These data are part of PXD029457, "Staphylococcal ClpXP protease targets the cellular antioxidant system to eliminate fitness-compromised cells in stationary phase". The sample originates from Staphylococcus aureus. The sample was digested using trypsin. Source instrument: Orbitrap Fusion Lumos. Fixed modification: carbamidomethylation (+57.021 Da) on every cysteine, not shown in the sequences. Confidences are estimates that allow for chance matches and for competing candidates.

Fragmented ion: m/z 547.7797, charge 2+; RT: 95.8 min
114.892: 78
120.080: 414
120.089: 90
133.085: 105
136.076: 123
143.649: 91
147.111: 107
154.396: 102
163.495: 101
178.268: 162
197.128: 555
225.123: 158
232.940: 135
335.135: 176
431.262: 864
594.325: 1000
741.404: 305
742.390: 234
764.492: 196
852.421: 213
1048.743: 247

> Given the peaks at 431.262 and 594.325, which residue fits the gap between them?
The gap is 163.063, which matches tyrosine (Y), residue mass 163.063.

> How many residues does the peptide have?
It has 9 residues.

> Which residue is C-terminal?
Residue: lysine (K).

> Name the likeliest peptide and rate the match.
[Gln->pyro-Glu]-QIEFYGNLK (near certain)

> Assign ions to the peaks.
147.11 is y1; 431.26 is y4; 594.33 is y5; 741.40 is y6; 225.12 is b2; 852.42 is y7-H2O; 197.13 is a2; 335.14 is internal YGN; 120.08 is imm. F; 136.08 is imm. Y

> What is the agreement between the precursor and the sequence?
The expected m/z is 547.7795, making the error +0.4 ppm.